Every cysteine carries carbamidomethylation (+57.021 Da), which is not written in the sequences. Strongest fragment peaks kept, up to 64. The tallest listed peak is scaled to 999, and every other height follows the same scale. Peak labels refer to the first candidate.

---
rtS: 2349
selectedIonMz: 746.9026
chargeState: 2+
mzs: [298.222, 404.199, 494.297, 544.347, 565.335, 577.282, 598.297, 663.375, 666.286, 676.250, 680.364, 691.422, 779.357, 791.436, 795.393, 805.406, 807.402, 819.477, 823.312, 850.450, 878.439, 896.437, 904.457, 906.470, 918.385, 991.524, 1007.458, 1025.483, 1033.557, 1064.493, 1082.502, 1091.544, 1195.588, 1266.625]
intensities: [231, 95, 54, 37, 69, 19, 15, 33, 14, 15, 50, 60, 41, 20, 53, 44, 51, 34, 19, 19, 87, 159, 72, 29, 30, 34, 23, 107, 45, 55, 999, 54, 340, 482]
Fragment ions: y10 1082.502, y12 1266.625, y11 1195.588, y8 896.437, y9 1025.483, y5 565.335, y10-H2O 1064.493, y4 494.297, y7 795.393, y6 680.364, y11^2 598.297
ID: LLAIGETDDASFIK
Certainty: confident
Monoisotopic mass: 1491.7821 Da; Backbone bonds with an ion: 9 of 13; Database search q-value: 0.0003; Observed mass: 1491.791 Da

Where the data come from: Taxon: Arabidopsis thaliana. Sample conditions: strain: Col-0; time: 2.5 weeks growth; medium: soil, 16 hour photoperiod. Enzyme used for proteolysis: trypsin. The mass spectrometer was Q Exactive.